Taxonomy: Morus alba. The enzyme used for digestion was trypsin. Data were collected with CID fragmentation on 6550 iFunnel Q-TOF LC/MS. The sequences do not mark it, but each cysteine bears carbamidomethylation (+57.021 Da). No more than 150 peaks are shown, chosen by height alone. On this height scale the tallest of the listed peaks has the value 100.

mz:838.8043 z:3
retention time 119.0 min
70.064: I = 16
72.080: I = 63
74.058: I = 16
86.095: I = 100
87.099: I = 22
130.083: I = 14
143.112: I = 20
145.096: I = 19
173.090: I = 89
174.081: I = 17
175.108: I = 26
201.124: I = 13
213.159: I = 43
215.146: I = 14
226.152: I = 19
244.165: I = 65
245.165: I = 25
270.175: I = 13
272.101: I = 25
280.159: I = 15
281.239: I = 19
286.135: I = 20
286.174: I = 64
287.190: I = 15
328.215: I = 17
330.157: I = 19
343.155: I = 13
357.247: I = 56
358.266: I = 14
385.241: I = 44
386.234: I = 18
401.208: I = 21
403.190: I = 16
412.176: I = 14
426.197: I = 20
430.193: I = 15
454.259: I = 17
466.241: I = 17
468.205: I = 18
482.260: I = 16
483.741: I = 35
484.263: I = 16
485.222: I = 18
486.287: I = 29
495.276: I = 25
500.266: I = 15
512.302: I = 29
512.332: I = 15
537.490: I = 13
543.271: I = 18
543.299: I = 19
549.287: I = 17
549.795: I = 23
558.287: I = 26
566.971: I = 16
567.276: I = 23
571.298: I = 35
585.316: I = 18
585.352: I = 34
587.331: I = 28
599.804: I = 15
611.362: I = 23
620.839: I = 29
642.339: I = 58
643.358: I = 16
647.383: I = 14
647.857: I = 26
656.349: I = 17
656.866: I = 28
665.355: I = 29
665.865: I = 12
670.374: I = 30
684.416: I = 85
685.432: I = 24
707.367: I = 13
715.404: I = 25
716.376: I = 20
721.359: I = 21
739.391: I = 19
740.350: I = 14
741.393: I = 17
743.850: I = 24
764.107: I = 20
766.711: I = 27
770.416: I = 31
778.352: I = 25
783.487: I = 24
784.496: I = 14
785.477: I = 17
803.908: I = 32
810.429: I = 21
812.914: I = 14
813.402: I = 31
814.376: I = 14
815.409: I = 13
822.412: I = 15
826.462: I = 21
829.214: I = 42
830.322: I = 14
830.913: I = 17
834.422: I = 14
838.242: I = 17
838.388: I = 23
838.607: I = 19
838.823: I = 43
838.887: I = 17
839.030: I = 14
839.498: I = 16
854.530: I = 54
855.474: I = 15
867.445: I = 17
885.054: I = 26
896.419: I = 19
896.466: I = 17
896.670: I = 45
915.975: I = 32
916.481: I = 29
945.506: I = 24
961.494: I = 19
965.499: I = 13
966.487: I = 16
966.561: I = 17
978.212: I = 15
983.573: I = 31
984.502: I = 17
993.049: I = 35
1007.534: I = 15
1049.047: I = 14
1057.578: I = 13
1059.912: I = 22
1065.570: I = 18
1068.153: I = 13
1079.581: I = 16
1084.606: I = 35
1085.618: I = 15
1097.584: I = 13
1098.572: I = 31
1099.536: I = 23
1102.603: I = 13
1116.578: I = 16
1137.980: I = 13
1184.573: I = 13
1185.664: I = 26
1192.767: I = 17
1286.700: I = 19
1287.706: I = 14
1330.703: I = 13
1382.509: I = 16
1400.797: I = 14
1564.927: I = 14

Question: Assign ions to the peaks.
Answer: 70.06 is imm(P), 72.08 is imm(V), 86.10 is imm(L/I), 87.10 is imm(L/I) M+1, 130.08 is y1-17, 145.10 is a2, 173.09 is b2, 226.15 is y2-18, 244.17 is y2, 286.14 is int. VDA, 286.17 is b3, 357.25 is y3, 385.24 is b4, 482.26 is b5-18, 486.29 is y4, 500.27 is b5, 571.30 is b6, 585.35 is y5, 642.34 is b7, 684.42 is y6, 783.49 is y7, 784.50 is y7 M+1, 810.43 is b9-18, 854.53 is y8, 983.57 is y9, 984.50 is b11-18, 1065.57 is y21^2, 1084.61 is y10, 1085.62 is y10 M+1, 1097.58 is b12-18, 1185.66 is y11, 1286.70 is y12, 1287.71 is y12 M+1

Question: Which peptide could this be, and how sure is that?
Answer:
1. TALVDAASVSSLLTTTEAVVVELPK (prob. 0.99)

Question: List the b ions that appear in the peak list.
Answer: b2, b3, b4, b5, b6 and b7.

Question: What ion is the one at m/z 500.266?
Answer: The ion observed at m/z 500.266 is b5. It represents the first 5 residues (TALVD), charge 1+.

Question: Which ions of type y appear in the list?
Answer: y2, y3, y4, y5, y6, y7, y8, y9, y10, y11, y12 and y21.